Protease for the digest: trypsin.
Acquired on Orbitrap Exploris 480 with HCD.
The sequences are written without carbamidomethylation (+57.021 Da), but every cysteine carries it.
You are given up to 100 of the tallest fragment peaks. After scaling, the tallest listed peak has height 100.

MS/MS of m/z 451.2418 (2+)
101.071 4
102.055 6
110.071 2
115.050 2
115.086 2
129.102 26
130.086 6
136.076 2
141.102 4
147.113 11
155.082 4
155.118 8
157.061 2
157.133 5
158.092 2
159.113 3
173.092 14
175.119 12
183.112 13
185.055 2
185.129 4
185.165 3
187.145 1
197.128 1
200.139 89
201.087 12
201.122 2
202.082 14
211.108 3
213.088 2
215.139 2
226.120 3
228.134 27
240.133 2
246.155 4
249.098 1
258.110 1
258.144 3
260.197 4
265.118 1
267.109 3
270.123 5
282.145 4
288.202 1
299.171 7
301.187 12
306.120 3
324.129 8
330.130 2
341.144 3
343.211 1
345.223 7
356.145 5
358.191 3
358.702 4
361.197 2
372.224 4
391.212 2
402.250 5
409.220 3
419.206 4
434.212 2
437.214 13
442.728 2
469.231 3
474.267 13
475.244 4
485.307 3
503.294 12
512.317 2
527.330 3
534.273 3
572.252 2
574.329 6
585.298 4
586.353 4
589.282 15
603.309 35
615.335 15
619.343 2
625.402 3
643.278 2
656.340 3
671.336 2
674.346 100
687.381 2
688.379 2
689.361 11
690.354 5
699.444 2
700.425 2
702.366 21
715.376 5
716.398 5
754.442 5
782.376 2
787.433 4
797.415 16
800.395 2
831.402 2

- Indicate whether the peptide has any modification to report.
  No modification to report.

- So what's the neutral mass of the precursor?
  Neutral mass = 2 × (m/z − 1.00728) = 900.469 Da.

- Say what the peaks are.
  y(1) 175.12
y(2) 246.16
y(3) 345.22
y(4) 474.27
y(5) 603.31
y(6) 674.35
y(7) 787.43
b(2) 228.13
b(3) 299.17
y(1)-NH3 158.09
y(5)-H2O 585.30
y(6)-H2O 656.34
b(2)-NH3 211.11
b(3)-NH3 282.15
a(2) 200.14
prec-NH3^2 442.73
internal-LA-CO 157.13
internal-AE-CO 173.09
internal-LA 185.13
internal-AE 201.09
internal-AEE 330.13
Imm-E 102.06

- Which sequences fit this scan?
  NLAEEVAR - almost certain
Probable second peptide in the scan: EHGLPQDATNLR (3+, m/z 450.90): b(2) 267.11, y(2) 288.20, b(3) 324.13, b(4) 437.21, y(4) 503.29, y(5) 574.33, y(6) 689.36